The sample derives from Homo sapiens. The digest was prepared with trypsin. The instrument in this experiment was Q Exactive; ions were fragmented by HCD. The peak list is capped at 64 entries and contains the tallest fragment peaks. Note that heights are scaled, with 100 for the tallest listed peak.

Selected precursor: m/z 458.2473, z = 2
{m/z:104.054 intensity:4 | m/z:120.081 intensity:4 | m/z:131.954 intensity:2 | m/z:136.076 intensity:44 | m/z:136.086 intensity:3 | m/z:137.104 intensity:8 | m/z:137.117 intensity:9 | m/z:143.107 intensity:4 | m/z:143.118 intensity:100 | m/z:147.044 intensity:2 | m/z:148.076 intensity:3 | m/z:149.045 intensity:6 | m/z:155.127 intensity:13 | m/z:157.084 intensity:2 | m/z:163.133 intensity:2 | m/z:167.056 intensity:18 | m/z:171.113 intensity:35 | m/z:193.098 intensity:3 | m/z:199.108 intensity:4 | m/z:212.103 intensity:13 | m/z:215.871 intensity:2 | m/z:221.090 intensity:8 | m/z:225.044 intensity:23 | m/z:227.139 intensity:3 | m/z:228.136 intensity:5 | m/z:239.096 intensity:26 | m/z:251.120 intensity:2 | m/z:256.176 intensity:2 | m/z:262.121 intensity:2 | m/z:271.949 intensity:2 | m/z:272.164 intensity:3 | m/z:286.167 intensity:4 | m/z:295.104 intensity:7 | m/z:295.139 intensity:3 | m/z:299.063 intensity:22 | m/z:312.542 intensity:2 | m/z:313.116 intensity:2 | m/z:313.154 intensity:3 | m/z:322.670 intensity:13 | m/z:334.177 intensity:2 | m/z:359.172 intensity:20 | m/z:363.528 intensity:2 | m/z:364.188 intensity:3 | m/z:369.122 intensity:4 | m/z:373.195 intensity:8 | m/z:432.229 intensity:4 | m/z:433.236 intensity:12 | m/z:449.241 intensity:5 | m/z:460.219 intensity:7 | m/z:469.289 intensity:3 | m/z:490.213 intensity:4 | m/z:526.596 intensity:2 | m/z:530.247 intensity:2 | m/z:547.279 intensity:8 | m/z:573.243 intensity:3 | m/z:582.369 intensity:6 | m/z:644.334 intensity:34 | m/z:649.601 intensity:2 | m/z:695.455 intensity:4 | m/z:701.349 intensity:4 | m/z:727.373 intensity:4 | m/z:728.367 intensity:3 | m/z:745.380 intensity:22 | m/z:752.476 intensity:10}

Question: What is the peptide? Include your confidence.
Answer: GITPNFMK[+8.0142]
Estimated confidence: very high, 99%
Alternative assignments: none

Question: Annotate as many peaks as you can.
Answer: 104.054 -> immonium M; 120.081 -> immonium F; 137.117 -> y(1)-H2O; 143.118 -> a(2); 155.127 -> y(1); 171.113 -> b(2); 199.108 -> int TP; 212.103 -> int PN; 262.121 -> int NF; 272.164 -> b(3); 286.167 -> y(2); 295.139 -> int TPN-H2O; 313.154 -> int TPN; 322.670 -> y(5)^2+; 359.172 -> int PNF; 364.188 -> y(6)-H2O^2+; 373.195 -> y(6)^2+; 433.236 -> y(3); 449.241 -> prec-H2O^2+; 460.219 -> int TPNF; 490.213 -> int PNFM; 547.279 -> y(4); 644.334 -> y(5); 727.373 -> y(6)-H2O; 745.380 -> y(6)

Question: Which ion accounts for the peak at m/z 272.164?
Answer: The identity of the m/z 272.164 peak is b(3): the first 3 residues (GIT), charge 1+.